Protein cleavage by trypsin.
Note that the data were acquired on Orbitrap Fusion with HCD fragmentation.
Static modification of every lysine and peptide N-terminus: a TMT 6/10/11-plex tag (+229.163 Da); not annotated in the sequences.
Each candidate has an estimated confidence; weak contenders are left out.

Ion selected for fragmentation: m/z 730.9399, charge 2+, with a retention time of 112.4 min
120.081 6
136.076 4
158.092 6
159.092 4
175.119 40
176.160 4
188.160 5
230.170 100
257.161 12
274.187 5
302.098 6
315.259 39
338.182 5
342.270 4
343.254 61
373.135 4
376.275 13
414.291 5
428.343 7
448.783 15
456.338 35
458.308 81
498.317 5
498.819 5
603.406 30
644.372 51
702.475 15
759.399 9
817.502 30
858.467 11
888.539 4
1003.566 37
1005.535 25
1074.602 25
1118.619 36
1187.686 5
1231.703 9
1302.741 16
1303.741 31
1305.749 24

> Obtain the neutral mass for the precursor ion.
The neutral mass is 1459.865 Da, from (m/z − 1.00728) × 2.

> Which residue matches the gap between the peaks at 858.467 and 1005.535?
Taking the difference yields 147.068, in agreement with phenylalanine (F), residue mass 147.068.

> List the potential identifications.
1. IIFVDADAIVR (prob. 0.99)

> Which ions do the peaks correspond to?
tag ion at 230.17 | y4 at 458.31 | b1 at 343.25 | y6 at 644.37 | y1 at 175.12 | a1 at 315.26 | b7 at 1003.57 | y10 at 1118.62 | b2 at 456.34 | b5 at 817.50 | b3 at 603.41 | b8 at 1074.60 | y9 at 1005.54 | b4 at 702.48 | y2-NH3 at 257.16 | y8 at 858.47 | y7 at 759.40 | a2 at 428.34 | int(DAD) at 302.10 | F immonium at 120.08 | y1-NH3 at 158.09 | b9 at 1187.69 | y2 at 274.19 | b6 at 888.54 | int(DADA) at 373.14

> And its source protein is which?
UDP-glucose:glycoprotein glucosyltransferase (Uggt, Q09332), residues 1338 to 1348.

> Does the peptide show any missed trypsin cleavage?
No, none.